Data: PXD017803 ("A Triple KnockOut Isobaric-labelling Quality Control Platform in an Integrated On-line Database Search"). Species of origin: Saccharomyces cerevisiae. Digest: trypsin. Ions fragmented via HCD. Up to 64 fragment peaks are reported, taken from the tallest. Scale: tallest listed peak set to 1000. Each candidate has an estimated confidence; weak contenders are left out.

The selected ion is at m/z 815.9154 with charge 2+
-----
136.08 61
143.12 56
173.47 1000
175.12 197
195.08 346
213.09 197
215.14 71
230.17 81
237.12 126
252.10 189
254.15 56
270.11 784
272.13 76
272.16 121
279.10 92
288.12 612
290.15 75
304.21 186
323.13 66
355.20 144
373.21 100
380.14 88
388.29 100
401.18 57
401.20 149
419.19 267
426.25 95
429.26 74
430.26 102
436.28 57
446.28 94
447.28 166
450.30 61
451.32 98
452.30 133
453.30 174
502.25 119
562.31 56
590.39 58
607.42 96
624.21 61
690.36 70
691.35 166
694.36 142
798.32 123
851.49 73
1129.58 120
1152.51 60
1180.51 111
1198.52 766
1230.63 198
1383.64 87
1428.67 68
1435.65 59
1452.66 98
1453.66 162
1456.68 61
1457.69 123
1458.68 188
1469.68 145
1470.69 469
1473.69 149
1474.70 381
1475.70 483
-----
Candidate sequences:
#1 [+42.0106]-STGITYDEDRK[+304.2054] [confident, 99%]
Formula: C62[13C]7H111N18[15N]O26
Calculated mass: 1629.8153 Da
Error: +0.6 ppm
Explained intensity: 29%
Bonds covered: 6 of 10
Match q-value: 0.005
From protein: Pyridoxal phosphate homeostasis protein (YBL036C, P38197)
Residues: 2-12
Species: Saccharomyces cerevisiae
Observed mass: 1629.816 Da
What each peak is:
m/z 451.32: y1
m/z 607.42: y2
m/z 851.49: y4
m/z 1129.58: y6
m/z 1230.63: y7
m/z 288.12: b3
m/z 401.20: b4
m/z 502.25: b5
m/z 1180.51: b10
m/z 590.39: y2-NH3
m/z 213.09: b2-H2O
m/z 270.11: b3-H2O
m/z 373.21: a4
m/z 1152.51: a10
m/z 254.15: int(TGI-H2O)
m/z 272.16: int(TGI)
m/z 380.14: int(TYD)
m/z 401.18: int(EDR)
m/z 136.08: immonium Y